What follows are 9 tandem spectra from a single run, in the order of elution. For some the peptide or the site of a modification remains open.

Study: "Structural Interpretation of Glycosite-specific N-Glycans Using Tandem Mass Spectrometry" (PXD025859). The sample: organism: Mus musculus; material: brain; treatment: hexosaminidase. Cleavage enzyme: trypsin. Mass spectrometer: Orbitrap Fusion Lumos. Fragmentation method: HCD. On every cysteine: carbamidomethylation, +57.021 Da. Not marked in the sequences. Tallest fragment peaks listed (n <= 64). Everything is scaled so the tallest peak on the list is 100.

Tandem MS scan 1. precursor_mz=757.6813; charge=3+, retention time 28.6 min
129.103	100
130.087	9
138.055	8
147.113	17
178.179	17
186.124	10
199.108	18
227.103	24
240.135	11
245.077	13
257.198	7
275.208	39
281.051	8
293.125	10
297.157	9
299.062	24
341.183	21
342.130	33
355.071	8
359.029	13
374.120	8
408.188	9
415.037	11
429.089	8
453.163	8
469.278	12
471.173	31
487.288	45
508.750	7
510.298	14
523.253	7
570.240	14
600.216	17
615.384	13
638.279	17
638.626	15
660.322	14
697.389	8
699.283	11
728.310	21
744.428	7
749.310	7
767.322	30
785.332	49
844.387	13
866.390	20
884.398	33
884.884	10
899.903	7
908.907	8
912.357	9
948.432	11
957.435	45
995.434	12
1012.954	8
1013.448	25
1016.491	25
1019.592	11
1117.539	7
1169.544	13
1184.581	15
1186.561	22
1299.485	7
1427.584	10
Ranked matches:
1. EEDCHS(+79.97)PTSKPPKPDQPLK selected as M+1 60%
2. EEDCHSPTS(+79.97)KPPKPDQPLK selected as M+1 10%
3. EEDCHSPT(+79.97)SKPPKPDQPLK selected as M+1 5%
Same sequence; the site is what is uncertain.
Annotated peaks for the first candidate: 129.103: y1-H2O+; 147.113: y1+; 510.298: y9++; 1019.592: y9+; 130.087: y1-NH3+; 374.120: b3+; 697.389: y6+

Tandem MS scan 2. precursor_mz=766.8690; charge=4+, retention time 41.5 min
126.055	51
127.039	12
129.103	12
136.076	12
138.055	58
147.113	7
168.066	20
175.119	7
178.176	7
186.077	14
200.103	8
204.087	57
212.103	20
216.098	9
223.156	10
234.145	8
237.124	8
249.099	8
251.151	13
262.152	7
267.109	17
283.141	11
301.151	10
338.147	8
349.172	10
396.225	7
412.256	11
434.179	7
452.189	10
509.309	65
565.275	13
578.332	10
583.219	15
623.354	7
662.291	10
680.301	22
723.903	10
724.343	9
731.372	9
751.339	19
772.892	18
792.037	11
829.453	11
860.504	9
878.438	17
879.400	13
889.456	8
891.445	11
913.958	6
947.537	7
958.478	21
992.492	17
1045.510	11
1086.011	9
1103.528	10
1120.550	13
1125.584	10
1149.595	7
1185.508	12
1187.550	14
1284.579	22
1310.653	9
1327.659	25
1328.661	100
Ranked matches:
1. EHANIDAQSGSQAPNPSTTISPGKS(+79.97)PPPAK 95%
Annotated peaks: 509.309: y5+; 680.301: b6+; 958.478: y9+; 751.339: b7+; 772.892: y15++; 267.109: b2+; 878.438: y17++; 565.275: b5+; 879.400: b8+; 129.103: y1-H2O+; 412.256: y4+; 1045.510: y10+; 829.453: y17-H3PO4++; 283.141: b5++; 349.172: y10+++; 662.291: b6-H2O+; 723.903: y15-H3PO4++; 578.332: y6-H3PO4+; 452.189: b4+; 860.504: y9-H3PO4+; 249.099: b2-H2O+; 338.147: b3+; 947.537: y10-H3PO4+; 147.113: y1+; 434.179: b4-H2O+; 913.958: y18++

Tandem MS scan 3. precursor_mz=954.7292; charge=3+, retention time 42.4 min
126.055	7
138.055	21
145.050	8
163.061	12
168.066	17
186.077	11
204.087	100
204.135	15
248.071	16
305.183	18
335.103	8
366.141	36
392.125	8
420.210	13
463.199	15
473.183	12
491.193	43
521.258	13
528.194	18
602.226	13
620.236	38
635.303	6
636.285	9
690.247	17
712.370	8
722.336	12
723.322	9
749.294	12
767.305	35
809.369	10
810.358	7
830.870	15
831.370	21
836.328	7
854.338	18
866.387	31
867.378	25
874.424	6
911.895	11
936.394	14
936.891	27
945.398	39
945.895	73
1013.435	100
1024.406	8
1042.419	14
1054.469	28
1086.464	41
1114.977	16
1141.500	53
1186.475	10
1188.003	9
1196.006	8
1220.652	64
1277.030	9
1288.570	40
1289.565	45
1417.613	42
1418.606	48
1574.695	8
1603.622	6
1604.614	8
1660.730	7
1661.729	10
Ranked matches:
1. VEMMSEAALN(+0.98)GNGEDLNSYDSDDQEK 20%
2. VEMMSEAALNGN(+0.98)GEDLNSYDSDDQEK 20%
Annotated peaks for the first candidate: 491.193: b4+; 473.183: b4-H2O+; 1186.475: y22++; 836.328: y7+

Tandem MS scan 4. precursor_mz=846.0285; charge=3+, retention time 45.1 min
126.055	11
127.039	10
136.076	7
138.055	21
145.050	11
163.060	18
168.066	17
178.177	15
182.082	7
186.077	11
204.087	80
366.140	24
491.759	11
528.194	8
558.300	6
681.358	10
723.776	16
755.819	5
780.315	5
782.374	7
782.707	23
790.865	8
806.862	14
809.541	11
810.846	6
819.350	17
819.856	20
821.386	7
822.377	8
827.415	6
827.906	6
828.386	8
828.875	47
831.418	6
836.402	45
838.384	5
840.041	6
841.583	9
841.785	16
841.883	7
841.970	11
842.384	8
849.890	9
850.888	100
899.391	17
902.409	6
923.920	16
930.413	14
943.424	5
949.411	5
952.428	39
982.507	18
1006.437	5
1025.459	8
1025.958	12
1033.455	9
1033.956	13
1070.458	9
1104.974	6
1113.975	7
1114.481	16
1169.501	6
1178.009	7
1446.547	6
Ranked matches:
1. ASYSSGYQSHQGQQQPYNQSQY 65%
Annotated peaks: 819.856: b15++ isotope; 899.391: y7+; 819.350: b15++; 1114.481: b20++ isotope; 1070.458: b19++; 1113.975: b20++; 1178.009: b21++; 136.076: Imm-Y; 182.082: y1+; 810.846: b15-NH3++; 1104.974: b20-H2O++; 1169.501: b21-NH3++; 1006.437: b18++; 949.411: b17++

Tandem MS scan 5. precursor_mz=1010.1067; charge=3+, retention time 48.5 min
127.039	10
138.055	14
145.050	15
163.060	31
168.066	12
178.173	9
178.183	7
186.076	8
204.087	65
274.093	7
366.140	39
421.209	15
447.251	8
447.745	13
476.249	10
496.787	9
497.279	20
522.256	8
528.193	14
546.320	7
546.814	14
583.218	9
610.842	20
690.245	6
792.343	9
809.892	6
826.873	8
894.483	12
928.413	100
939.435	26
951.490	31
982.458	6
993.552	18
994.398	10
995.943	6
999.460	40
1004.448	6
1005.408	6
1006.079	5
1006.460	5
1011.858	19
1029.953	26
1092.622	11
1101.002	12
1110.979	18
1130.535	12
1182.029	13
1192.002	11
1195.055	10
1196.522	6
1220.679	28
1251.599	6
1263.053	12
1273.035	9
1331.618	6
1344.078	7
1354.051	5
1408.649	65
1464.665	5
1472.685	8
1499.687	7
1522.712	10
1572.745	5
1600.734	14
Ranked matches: no peptide assigned

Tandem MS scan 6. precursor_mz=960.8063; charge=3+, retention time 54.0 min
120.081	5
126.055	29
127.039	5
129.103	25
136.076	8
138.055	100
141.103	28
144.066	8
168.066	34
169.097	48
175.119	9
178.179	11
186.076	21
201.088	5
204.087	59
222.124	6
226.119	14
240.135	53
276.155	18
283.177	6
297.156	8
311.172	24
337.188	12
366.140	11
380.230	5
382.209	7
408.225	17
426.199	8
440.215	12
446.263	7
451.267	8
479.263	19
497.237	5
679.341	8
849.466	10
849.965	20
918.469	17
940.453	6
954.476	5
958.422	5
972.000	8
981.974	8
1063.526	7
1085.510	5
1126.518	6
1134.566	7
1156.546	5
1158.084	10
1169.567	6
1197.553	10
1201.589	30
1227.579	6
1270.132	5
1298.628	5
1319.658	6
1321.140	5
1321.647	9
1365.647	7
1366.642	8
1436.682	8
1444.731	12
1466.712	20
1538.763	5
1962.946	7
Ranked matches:
1. APAPAAPAAAEPQAEAPAAAASSEQSVAVKE + a sodium ion in place of a proton (+21.982 Da) (site open) 40%
Annotated peaks: 240.135: b3+; 169.097: b2+; 1201.589: y25++; 141.103: a2+; 311.172: int. APAA; 1466.712: y15+; 479.263: b6+; 276.155: y2+; 918.469: b11+; 408.225: b5+; 337.188: b4+; 440.215: int. PAAAE; 1321.647: y28++ isotope; 426.199: int. AEPQ; 297.156: int. PQA; 451.267: a6+; 981.974: y20++; 446.263: y4+; 1962.946: y20+; 382.209: int. PAAAA; 222.124: b3-H2O+; 1227.579: y12+; 1156.546: y11+; 380.230: a5+; 1321.140: y28++; 1085.510: y10+; 497.237: int. PQAEA; 1298.628: y13+

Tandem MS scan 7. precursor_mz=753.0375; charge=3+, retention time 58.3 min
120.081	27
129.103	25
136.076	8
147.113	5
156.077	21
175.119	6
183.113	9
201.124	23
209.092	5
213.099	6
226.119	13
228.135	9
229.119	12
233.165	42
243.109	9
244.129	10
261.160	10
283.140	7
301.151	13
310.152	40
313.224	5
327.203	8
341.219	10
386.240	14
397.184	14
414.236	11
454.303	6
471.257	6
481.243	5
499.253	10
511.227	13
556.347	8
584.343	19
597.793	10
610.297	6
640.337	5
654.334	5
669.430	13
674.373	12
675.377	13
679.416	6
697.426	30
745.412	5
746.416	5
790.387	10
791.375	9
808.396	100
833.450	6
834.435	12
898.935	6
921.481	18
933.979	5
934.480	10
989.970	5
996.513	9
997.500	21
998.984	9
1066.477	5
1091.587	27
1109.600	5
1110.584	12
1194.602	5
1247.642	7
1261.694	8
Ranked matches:
1. FIEAGQYNSHLYGTSVQ(+0.98)SVR 35%
2. FIEAGQYN(+0.98)SHLYGTSVQSVR 10%
Same sequence; the site is what is uncertain.
Annotated peaks for the first candidate: 233.165: a2+; 120.081: Imm-F; 997.500: y9+; 834.435: y8+; 1110.584: y10+; 261.160: b2+; 499.253: y9++; 998.984: y18++; 791.375: b14++; 136.076: Imm-Y; 1247.642: y11+; 175.119: y1+; 898.935: y16++; 989.970: y18-H2O++

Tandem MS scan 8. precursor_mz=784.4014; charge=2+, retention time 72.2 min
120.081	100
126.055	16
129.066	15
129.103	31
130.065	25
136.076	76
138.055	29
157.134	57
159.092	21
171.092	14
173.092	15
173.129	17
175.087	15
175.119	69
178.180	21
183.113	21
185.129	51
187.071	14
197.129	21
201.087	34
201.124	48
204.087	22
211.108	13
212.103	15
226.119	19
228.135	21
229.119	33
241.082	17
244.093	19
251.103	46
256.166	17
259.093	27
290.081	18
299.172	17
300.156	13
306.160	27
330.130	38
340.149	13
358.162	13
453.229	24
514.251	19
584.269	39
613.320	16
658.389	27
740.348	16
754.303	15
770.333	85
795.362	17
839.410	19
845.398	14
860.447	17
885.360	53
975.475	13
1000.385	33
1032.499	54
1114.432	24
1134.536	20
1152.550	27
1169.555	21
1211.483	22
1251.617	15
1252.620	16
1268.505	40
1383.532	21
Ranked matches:
1. ECISIHVGQAGVQIG 65%
Annotated peaks: 1152.550: b11+; 1134.536: b11-H2O+; 839.410: b7+; 290.081: b2+; 299.172: y3-H2O+; 740.348: b6+; 1252.620: b12+ isotope; 1251.617: b12+; 300.156: y3-NH3+

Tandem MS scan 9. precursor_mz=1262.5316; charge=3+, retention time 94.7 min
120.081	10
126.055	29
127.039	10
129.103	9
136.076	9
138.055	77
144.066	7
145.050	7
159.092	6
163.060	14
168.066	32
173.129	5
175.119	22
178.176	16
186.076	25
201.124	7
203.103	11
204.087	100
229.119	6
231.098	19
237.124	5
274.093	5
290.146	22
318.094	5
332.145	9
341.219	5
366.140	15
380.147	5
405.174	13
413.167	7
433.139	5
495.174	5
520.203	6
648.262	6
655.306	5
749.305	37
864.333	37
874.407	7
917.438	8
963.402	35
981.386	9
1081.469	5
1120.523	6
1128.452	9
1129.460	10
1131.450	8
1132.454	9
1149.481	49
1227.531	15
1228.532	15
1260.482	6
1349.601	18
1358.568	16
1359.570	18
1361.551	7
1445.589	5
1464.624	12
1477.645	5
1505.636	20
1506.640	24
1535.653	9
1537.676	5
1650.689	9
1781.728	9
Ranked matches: none found